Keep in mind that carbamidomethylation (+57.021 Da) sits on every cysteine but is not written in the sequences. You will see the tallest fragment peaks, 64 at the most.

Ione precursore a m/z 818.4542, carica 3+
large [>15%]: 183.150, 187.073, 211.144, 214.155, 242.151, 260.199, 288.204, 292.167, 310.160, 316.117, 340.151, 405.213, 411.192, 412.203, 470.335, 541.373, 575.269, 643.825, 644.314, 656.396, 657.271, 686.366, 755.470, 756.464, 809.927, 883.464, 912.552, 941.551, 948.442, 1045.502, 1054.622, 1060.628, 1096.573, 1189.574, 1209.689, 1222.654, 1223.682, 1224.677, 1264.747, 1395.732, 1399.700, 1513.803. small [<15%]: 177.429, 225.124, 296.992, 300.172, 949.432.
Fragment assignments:
183.15 int PL-CO
187.07 int DA
211.14 int PL
214.16 a2
225.12 b2-NH3
242.15 b2
260.20 y2
292.17 int YK
300.17 int LW
405.21 b3
470.34 y4
541.37 y5
643.83 b11^2
656.40 y6
657.27 int PLSDED
755.47 y7
941.55 y8
1054.62 y9
1189.57 b10
1264.75 y11
1399.70 b12
First choice: LQYKPLSDEDPLLWVDAPLIK - 99%
Error: +6.3 ppm | Cleavages seen: 11 of 20 | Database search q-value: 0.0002

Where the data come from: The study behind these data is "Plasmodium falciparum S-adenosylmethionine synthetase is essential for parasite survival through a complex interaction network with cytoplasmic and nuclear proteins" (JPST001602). Sample details: organism: Plasmodium falciparum; strain: NF54; extract: streptavidin pull-down of biotinylated proteins; method: nanoLC-MS/MS Orbitrap Exploris 480 DDA positive mode. Digested with trypsin. Note that fragmentation was by HCD.